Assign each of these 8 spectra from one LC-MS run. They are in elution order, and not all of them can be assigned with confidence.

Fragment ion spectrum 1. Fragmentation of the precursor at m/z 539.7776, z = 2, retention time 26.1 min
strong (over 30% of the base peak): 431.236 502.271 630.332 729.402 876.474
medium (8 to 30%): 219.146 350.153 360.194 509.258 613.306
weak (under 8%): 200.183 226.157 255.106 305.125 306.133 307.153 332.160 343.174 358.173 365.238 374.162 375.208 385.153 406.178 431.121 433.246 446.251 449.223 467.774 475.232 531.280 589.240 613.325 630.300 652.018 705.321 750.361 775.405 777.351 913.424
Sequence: AMFVQAAANR - firm
Neutral mass: 1077.541 Da
Assignments:
360.194,y3
431.236,y4
502.271,y5
630.332,y6
729.402,y7
876.474,y8
350.153,b3
449.223,b4
343.174,y3-NH3
613.306,y6-NH3
307.153,y6-NH3²⁺
630.300,b6-H2O

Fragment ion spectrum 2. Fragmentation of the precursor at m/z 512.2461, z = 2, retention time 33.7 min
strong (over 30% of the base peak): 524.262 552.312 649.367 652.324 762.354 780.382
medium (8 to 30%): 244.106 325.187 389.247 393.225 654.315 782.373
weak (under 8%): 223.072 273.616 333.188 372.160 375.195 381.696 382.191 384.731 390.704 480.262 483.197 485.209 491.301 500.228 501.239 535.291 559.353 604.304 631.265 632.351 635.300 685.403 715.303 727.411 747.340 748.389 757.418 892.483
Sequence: GWQQMAFR - firm
Neutral mass: 1022.478 Da
Assignments:
393.225,y3
524.262,y4
652.324,y5
780.382,y6
244.106,b2
372.160,b3
500.228,b4
631.265,b5
635.300,y5-NH3
483.197,b4-NH3

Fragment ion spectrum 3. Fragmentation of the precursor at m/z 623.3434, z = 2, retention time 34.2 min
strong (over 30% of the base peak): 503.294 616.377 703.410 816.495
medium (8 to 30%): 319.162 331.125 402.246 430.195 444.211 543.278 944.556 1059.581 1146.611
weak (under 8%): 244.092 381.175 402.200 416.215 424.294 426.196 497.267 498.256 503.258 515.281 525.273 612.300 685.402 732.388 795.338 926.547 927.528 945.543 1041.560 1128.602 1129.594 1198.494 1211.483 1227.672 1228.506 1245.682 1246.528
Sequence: VSDQLSLTGGLR - firm
Neutral mass: 1244.672 Da
Assignments:
402.246,y4
503.294,y5
616.377,y6
703.410,y7
816.495,y8
944.556,y9
1059.581,y10
1146.611,y11
430.195,b4
543.278,b5
685.402,y7-H2O
926.547,y9-H2O
927.528,y9-NH3
1041.560,y10-H2O
1128.602,y11-H2O
1129.594,y11-NH3
525.273,b5-H2O
612.300,b6-H2O
402.200,a4
515.281,a5
1245.682,prec
244.092,int DQ
331.125,int SDQ
444.211,int SDQL

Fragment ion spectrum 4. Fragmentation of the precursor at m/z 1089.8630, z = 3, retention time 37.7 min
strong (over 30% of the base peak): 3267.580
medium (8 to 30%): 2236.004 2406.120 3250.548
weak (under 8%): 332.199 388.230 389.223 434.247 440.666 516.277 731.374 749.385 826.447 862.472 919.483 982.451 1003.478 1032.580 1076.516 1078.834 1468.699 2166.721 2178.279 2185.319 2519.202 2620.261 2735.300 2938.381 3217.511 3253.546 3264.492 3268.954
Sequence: LFATTNTIGLGDTTGLYHGTQQINQGQM(+15.99)DR - tentative
Neutral mass: 3266.567 Da
Assignments:
2236.004,y20
2406.120,y22
2519.202,y23
2620.261,y24
1468.699,y27²⁺
332.199,b3
749.385,b7
862.472,b8
919.483,b9
1032.580,b10
516.277,b5-H2O
731.374,b7-H2O
3267.580,prec

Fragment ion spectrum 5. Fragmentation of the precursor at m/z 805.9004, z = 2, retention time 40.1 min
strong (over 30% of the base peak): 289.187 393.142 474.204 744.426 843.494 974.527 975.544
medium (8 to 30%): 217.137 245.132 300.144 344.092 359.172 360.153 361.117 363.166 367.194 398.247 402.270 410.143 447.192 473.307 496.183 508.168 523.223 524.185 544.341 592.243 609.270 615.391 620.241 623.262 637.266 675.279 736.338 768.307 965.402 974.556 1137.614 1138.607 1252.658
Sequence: LMNDYMVEAAAIAAK - firm
Neutral mass: 1609.786 Da
Assignments:
289.187,y3
402.270,y4
473.307,y5
544.341,y6
615.391,y7
744.426,y8
843.494,y9
974.527,y10
1137.614,y11
245.132,b2
359.172,b3
474.204,b4
637.266,b5
768.307,b6
620.241,b5-NH3
217.137,a2
609.270,a5
361.117,int MND
393.142,int NDY
523.223,int YMVE
524.185,int MNDY

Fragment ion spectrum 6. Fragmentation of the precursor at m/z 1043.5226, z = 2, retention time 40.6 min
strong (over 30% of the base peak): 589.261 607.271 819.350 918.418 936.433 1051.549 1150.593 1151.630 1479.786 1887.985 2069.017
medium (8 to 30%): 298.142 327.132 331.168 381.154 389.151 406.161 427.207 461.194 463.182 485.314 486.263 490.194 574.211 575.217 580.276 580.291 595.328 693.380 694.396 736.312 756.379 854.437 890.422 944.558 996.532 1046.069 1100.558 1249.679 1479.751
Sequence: GADYTVETVVGSDVVLGYGGK - good
Neutral mass: 2085.031 Da
Assignments:
693.380,y7
1051.549,y11
1150.593,y12
1249.679,y13
1479.786,y15
607.271,b6
736.312,b7
936.433,b9
389.151,b4-H2O
490.194,b5-H2O
589.261,b6-H2O
819.350,b8-H2O
918.418,b9-H2O

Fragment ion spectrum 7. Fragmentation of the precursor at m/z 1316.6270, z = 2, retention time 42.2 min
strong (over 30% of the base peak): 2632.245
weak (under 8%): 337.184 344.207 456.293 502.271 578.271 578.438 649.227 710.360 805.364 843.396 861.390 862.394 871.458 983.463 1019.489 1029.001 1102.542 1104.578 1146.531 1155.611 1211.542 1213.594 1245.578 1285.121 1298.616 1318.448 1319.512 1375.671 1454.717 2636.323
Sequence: LVSM(+15.99)MPEGPWLYPEDQTADLPAR - speculative or LVSMM(+15.99)PEGPWLYPEDQTADLPAR - speculative
Localization is not certain.
Neutral mass: 2631.239 Da
Assignments for the leading candidate:
456.293,y4
871.458,y8
1375.671,y12
578.271,b5
861.390,b8
1019.489,y18-NH3²⁺
2632.245,prec

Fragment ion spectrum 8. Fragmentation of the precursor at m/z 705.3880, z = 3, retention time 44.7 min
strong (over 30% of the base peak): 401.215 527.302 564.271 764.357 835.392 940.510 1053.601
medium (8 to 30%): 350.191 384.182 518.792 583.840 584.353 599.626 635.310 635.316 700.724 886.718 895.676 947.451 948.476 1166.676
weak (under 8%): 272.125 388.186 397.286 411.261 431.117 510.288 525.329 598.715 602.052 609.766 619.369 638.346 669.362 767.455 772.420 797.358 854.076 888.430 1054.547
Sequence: SSGAKPLEIGLLLAEAYPER - good
Neutral mass: 2113.142 Da
Assignments:
401.215,y3
564.271,y4
635.316,y5
764.357,y6
835.392,y7
948.476,y8
940.510,b10
1053.601,b11
527.302,b11²⁺
1166.676,b12
583.840,b12²⁺
384.182,y3-NH3
518.792,b11-NH3²⁺
272.125,int AEA
510.288,int PLEIG

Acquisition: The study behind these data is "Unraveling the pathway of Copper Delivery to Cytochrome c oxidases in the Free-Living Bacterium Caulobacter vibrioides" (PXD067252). This one is from Caulobacter vibrioides NA1000. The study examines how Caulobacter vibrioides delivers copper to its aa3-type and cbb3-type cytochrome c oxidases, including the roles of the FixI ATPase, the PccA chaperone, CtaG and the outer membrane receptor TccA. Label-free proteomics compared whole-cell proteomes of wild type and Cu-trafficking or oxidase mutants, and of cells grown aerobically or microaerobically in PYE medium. The sample: strain: NA1000; material: whole cells. Proteins were subjected to digestion with trypsin. Data acquired on timsTOF Pro.